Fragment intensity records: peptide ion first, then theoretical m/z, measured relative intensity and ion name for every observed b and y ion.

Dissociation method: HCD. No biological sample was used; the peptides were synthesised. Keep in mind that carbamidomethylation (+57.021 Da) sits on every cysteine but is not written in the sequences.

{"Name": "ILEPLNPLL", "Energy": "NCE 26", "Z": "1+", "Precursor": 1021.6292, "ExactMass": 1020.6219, "mz": [227.175,245.186,342.239,356.218,453.271,456.282,566.355,666.419,680.398,777.451,795.461,890.535,908.545], "rel": [5,1,24,6,8,25,15,100,79,12,18,17,1], "assignment": ["b2","y2","y3","b3","b4","y4","b5","y6","b6","b7","y7","b8","y8"]}

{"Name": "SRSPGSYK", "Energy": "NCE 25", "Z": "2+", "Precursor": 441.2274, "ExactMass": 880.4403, "mz": [147.113,244.140,310.176,331.172,397.208,551.282,572.279,638.314,735.342], "rel": [54,4,19,5,3,6,55,21,100], "assignment": ["y1","b2","y2","b3","y3","y5","b6","y6","b7"]}

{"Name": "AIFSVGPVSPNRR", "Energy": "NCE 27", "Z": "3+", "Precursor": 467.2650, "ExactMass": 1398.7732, "mz": [175.119,185.128,315.178,332.197,364.712,413.238,419.229,441.749,491.283,534.799,542.316,608.333,613.338,629.348,664.875,728.416,825.469,882.490], "rel": [1,9,1,1,1,3,1,16,13,30,1,100,1,1,1,1,1,1], "assignment": ["y1","b2","y5 2+","b3","y6 2+","y7 2+","b4","y8 2+","y9 2+","y10 2+","y4","y11 2+","b12 2+","y5","y12 2+","y6","y7","y8"]}

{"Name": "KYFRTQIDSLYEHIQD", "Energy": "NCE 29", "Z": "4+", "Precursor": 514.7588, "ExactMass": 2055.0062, "mz": [134.045,262.103,380.533,402.680,412.724,459.222,469.266,526.780,561.283,570.296,598.977,626.838,641.289,641.664,708.370,772.891,804.352,841.420,897.962,1139.584], "rel": [68,3,9,15,7,8,10,29,56,100,4,42,10,13,5,18,24,14,6,4], "assignment": ["y1","y2","b9 3+","y6 2+","b6 2+","y7 2+","b7 2+","b8 2+","b13 3+","b9 2+","b14 3+","b10 2+","y5","b15 3+","b11 2+","b12 2+","y6","b13 2+","b14 2+","b9"]}

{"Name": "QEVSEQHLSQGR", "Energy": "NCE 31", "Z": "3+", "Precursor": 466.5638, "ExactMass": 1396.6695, "mz": [175.119,232.140,258.108,349.191,357.177,360.199,413.220,447.231,477.741,521.257,560.315,570.791,635.313,697.374,825.433,954.475], "rel": [4,4,6,19,1,6,9,49,10,100,38,33,6,20,4,1], "assignment": ["y1","y2","b2","y6 2+","b3","y3","y7 2+","y4","y8 2+","y9 2+","y5","y10 2+","y11 2+","y6","y7","y8"]}

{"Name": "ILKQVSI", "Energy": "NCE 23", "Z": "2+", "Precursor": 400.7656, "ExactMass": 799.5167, "mz": [132.102,219.134,227.175,291.702,318.202,335.218,344.224,355.270,446.261,483.329,574.356,582.397,669.429,687.440], "rel": [27,33,20,1,1,6,1,2,8,10,100,14,17,54], "assignment": ["y1","y2","b2","b5 2+","y3","b6 2+","y6 2+","b3","y4","b4","y5","b5","b6","y6"]}

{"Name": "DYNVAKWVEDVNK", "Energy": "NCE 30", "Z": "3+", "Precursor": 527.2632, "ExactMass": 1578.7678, "mz": [147.113,261.156,279.098,360.224,393.140,475.251,492.209,509.272,544.790,563.246,594.325,604.294,651.346,703.362,877.420,889.441,1017.536,1088.573], "rel": [39,32,33,19,31,32,4,31,43,5,29,59,100,34,8,79,14,18], "assignment": ["y1","y2","b2","y3","b3","y4","b4","y8 2+","y9 2+","b5","y10 2+","y5","y11 2+","y6","b7","y7","y8","y9"]}

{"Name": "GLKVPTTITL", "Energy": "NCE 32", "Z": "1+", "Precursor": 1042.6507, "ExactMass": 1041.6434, "mz": [171.113,233.150,299.208,398.276,495.329,596.377,645.382,744.450,810.508], "rel": [7,14,17,100,7,6,66,6,13], "assignment": ["b2","y2","b3","b4","b5","b6","y6","y7","b8"]}